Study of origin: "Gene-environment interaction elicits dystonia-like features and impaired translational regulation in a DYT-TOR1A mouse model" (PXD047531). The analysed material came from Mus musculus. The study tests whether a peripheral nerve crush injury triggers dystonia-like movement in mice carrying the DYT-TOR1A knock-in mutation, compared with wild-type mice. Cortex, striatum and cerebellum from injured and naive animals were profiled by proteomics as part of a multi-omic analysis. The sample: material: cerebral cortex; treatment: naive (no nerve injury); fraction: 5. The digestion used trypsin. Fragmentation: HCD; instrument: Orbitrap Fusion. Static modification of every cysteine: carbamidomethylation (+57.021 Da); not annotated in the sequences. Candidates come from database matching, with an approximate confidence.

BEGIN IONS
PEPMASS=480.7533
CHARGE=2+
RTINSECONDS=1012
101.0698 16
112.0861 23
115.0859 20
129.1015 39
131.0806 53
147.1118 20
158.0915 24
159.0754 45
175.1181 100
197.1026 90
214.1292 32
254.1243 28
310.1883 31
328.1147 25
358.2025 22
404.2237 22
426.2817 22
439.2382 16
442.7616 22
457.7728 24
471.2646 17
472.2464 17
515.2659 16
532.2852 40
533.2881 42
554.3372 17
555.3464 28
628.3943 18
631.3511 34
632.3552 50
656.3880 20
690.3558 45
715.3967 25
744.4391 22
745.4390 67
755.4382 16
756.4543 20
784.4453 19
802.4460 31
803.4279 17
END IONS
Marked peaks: 129.10 (y1-H2O+) | 131.08 (a2+) | 147.11 (y1+) | 159.08 (b2+) | 358.20 (y6++) | 472.25 (precursor-NH3++) | 715.40 (y6+) | 802.45 (y7+)
Assignment: SASPDDIKK (moderate) / NRPAPYSR (very weak)
Different peptides fit this precursor.
Likely also present: GRLVQTQR [z=2] - 175.12 (y1+) | 214.13 (b2+) | 404.22 (y3+) | 426.28 (b4+) | 532.29 (y4+) | 554.34 (b5+) | 631.35 (y5+) | 744.44 (y6+)